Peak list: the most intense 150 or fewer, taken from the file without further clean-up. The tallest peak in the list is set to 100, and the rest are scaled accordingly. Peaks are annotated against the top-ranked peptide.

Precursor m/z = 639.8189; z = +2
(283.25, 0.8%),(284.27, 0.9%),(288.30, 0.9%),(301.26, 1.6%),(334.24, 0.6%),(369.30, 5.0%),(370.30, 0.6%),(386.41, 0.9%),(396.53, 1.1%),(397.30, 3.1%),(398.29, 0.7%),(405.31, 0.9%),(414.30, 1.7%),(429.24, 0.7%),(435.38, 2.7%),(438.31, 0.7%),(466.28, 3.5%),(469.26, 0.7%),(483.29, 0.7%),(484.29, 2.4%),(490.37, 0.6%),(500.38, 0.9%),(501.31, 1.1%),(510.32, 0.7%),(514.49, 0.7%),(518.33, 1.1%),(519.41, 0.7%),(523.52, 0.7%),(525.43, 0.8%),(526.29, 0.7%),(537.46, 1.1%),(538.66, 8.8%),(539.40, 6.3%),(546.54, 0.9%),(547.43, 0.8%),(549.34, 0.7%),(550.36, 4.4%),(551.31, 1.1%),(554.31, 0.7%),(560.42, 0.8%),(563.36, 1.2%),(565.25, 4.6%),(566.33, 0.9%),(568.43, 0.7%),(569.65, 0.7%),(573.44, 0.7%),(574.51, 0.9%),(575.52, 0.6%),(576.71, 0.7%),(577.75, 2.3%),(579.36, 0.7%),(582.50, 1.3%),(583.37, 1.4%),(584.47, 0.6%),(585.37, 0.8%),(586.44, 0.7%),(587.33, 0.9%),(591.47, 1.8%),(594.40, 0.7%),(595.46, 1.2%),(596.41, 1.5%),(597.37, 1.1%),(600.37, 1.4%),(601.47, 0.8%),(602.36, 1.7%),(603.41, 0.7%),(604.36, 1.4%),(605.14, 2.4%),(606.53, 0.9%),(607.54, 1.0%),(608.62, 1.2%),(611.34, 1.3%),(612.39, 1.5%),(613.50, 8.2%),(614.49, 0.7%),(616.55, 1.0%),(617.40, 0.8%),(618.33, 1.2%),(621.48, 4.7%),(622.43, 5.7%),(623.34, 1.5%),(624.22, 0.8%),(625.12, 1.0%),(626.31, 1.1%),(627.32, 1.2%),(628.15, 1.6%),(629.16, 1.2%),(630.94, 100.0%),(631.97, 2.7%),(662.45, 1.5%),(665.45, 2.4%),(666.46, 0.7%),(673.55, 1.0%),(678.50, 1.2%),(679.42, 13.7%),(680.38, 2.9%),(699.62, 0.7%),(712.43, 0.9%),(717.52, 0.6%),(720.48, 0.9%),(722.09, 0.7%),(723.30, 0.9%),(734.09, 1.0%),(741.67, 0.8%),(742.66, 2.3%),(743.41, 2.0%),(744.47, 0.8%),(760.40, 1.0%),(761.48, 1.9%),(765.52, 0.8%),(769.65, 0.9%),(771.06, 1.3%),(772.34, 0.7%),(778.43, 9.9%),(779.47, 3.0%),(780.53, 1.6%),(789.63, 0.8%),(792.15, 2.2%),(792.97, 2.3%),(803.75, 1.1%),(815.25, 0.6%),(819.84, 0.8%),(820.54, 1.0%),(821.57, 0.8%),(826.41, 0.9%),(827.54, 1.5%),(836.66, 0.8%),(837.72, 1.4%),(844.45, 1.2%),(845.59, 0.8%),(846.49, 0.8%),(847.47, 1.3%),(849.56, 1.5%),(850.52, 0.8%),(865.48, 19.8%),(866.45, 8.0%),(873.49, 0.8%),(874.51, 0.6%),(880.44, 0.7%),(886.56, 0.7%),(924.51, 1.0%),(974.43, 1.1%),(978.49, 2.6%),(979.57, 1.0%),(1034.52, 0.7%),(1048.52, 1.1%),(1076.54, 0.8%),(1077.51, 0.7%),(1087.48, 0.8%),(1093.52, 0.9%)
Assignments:
397.30 → b4-17
398.29 → b4-17 iso1
435.38 → y3
484.29 → b5-17
550.36 → y4
551.31 → y4 iso1
630.94 → p-18^2
679.42 → y5
680.38 → y5 iso1
778.43 → y6
779.47 → y6 iso1
865.48 → y7
866.45 → y7 iso1
978.49 → y8
979.57 → y8 iso1
Possible sequences: {"QGDISVEDFLR": "very high, 99%"}
Molecular formula: C55H87N15O20 | Theoretical neutral mass: 1277.6252 Da | Matched intensity: 49% | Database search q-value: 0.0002 | Observed mass: 1277.623 Da | Residues whose order the peaks leave open: Q1-D3, F9-R11

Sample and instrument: Organism of origin: Magallana gigas. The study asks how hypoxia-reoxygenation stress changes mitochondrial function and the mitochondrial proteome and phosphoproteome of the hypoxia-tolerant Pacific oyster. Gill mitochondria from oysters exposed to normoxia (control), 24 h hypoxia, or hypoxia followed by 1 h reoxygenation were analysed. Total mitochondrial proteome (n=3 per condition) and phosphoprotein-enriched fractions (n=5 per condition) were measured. Sample details: material: gill mitochondria; extract: phosphoprotein-enriched mitochondrial proteins. The peptides result from digestion with trypsin. Fragment tolerance: 0.5 m/z.